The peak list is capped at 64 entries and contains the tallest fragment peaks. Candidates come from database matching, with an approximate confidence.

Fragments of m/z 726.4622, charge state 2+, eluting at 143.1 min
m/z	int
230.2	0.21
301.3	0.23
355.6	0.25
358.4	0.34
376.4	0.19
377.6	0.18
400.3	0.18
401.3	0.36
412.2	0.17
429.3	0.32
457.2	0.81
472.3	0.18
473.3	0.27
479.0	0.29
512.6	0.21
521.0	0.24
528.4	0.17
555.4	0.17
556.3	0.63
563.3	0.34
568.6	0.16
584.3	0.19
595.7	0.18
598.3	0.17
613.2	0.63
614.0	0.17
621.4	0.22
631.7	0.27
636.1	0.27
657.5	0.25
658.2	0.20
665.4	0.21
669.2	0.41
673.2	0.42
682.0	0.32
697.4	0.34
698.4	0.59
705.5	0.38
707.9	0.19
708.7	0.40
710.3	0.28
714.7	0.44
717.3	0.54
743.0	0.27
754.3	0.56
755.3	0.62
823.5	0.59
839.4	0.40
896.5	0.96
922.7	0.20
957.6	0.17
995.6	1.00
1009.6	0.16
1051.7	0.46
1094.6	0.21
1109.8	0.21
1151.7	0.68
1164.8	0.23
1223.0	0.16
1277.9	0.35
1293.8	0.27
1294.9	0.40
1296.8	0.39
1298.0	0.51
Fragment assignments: 401.3 = y3 | 839.4 = y7 | 896.5 = y8 | 995.6 = y9 | 1094.6 = y10 | 1151.7 = y11 | 301.3 = b1 | 358.4 = b2 | 457.2 = b3 | 556.3 = b4 | 710.3 = b6 | 823.5 = b7 | 922.7 = b8 | 1051.7 = b9 | 1164.8 = b10 | 1277.9 = b11 | 429.3 = a3 | 528.4 = a4 | 717.3 = parent-H2O^2
Suggested sequence: (+229.16)-AGVVGPLVELLR - 0.99
Monoisotopic mass: 1450.9074 Da
Precursor error: +1.7 ppm
Intensity explained: 40%
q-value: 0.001
Protein's organism: Paratrimastix pyriformis

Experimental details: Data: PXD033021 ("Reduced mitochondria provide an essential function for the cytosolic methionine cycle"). Biological source: Paratrimastix pyriformis. Sample details: material: cells; tmt channels: differential centrifugation subcellular fractions (LOPIT). Proteins were subjected to digestion with trypsin. Precursors were fragmented using CID; instrument: Orbitrap Fusion. MS2 resolution: low (0.5 m/z tolerance).